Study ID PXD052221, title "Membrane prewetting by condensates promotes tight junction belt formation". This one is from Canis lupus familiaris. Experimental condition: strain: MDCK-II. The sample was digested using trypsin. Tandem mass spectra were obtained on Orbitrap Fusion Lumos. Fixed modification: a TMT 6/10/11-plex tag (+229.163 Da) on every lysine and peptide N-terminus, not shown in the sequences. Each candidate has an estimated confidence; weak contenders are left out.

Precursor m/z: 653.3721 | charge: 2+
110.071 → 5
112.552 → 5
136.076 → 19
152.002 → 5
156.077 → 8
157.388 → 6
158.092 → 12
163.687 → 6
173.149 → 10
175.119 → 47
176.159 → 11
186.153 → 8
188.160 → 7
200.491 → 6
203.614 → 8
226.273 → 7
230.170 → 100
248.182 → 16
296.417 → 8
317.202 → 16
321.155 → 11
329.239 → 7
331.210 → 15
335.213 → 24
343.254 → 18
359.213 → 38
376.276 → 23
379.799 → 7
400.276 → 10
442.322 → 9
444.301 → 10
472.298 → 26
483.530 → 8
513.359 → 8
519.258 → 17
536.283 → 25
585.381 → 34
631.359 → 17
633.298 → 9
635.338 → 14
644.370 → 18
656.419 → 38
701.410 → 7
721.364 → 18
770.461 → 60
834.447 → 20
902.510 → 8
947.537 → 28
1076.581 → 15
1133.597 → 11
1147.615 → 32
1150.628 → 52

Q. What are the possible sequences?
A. ELLANPTYR
Match probability: 99%

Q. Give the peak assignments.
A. 175.119 = y1 +R | 536.283 = y4 +PTY | 721.364 = y6 +AN | 834.447 = y7 +L | 947.537 = y8 +L | 359.213 = b1 +E | 472.298 = b2 +L | 585.381 = b3 +L | 656.419 = b4 +A | 770.461 = b5 +N | 158.092 = y1-NH3 | 321.155 = y2-NH3 | 519.258 = y4-NH3 | 633.298 = y5-NH3 | 444.301 = a2 | 644.370 = parent-H2O++ | 136.076 = Imm-Y | 230.170 = intact tag

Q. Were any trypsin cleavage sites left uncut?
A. None present.